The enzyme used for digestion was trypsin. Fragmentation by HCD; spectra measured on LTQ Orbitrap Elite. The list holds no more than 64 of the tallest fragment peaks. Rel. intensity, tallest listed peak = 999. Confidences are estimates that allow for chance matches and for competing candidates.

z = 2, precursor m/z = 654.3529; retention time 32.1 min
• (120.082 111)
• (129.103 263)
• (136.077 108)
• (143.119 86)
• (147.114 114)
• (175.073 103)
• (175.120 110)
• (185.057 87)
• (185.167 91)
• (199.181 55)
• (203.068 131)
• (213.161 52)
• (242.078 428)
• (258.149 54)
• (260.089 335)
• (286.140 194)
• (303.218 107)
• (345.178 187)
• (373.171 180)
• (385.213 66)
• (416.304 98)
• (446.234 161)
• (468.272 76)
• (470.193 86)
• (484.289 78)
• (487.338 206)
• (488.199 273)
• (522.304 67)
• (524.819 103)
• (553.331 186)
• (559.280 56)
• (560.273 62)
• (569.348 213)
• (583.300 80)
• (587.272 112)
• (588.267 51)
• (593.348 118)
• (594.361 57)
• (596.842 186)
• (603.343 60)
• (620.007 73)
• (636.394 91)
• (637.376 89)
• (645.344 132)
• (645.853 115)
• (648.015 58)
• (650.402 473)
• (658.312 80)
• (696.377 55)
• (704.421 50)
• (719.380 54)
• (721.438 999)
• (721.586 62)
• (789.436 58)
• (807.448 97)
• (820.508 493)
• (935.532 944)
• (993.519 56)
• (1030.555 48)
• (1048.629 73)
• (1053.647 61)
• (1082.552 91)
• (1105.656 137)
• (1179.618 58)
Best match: DSGLDVAYALRK
ID confidence: very strong, 99%
Calculated monoisotopic mass: 1306.6881 Da
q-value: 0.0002
Precursor neutral mass: 1306.691 Da
Residues the ladder does not order: none
Labelled peaks: 129.103 y1-H2O; 136.077 imm Y; 147.114 y1; 175.073 a2; 185.057 b2-H2O; 203.068 b2; 242.078 b3-H2O; 258.149 internal SGL; 260.089 b3; 286.140 internal GLD; 303.218 y2; 345.178 a4; 373.171 b4; 385.213 internal GLDV; 416.304 y3; 468.272 y8²⁺; 470.193 b5-H2O; 487.338 y4; 488.199 b5; 524.819 y9²⁺; 553.331 y10²⁺; 559.280 a6; 587.272 b6; 596.842 y11²⁺; 645.344 prec-H2O²⁺; 645.853 prec-NH3²⁺; 650.402 y5; 658.312 b7; 704.421 y6-NH3; 721.438 y6; 820.508 y7; 935.532 y8; 1048.629 y9; 1105.656 y10